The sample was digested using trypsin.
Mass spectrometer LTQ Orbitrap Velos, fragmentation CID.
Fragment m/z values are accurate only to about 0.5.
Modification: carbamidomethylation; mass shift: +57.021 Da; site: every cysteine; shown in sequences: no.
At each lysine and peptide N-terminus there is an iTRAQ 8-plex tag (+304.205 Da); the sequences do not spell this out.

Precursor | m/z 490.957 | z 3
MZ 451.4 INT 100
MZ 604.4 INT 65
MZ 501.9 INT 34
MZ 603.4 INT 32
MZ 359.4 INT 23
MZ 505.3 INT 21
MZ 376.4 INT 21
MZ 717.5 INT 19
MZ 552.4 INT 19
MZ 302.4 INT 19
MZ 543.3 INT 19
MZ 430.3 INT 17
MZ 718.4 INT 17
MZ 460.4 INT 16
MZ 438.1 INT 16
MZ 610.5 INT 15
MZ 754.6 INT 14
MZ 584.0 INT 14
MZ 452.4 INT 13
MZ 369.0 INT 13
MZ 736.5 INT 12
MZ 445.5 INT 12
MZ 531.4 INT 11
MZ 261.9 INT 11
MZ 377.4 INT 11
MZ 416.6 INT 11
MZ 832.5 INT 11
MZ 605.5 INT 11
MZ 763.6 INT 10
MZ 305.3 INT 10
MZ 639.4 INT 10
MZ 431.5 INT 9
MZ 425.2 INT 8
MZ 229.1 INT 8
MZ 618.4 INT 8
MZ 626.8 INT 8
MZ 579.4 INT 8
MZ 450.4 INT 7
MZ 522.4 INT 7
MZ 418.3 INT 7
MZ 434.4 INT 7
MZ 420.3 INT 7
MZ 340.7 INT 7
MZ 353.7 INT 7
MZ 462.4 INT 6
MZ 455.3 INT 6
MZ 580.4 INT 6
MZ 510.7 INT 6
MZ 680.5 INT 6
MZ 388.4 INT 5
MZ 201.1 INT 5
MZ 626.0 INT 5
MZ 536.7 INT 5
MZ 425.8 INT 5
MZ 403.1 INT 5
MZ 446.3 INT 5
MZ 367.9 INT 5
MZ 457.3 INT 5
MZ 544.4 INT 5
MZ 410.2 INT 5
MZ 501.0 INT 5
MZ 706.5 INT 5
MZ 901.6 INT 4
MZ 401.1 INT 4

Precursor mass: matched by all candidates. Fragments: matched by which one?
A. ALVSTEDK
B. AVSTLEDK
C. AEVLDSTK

Chosen: C (AEVLDSTK).

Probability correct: 0.99
Assignments:
451.4: y1
604.4: b3
501.9: b7-H2O++
359.4: b4++
505.3: b2
376.4: b1
717.5: b4
552.4: y2
460.4: b6++
754.6: y4
452.4: y1 iso1
736.5: y4-H2O
832.5: b5
605.5: b3 iso1
639.4: y3